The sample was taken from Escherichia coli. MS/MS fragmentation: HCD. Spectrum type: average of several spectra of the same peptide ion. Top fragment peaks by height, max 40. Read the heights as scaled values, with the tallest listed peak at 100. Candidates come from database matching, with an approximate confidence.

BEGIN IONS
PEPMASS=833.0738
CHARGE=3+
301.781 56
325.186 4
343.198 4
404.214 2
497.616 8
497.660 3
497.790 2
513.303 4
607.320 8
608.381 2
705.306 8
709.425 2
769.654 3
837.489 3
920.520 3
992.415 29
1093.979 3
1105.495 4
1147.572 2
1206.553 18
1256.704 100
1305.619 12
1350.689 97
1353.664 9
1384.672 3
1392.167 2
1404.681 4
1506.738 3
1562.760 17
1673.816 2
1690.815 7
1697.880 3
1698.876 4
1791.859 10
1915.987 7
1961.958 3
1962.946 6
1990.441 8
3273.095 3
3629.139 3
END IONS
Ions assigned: {"b3-18": 325.186, "b3": 343.198, "y3": 404.214, "b5": 513.303, "b6-18": 608.381, "y6": 705.306, "b7-98": 709.425, "b8-98": 837.489, "y9": 992.415, "y10": 1105.495, "y11": 1206.553, "y12": 1305.619, "y13": 1404.681, "y15": 1562.760, "y16": 1690.815, "b19-17": 1961.958, "b19-17 iso1": 1962.946}
Top candidate: LQTLGLT(ph)QGTVVTISAEGEDEQK (more likely than not, 70%) / LQT(ph)LGLTQGTVVTISAEGEDEQK (less likely, 30%)
Taxon: Escherichia coli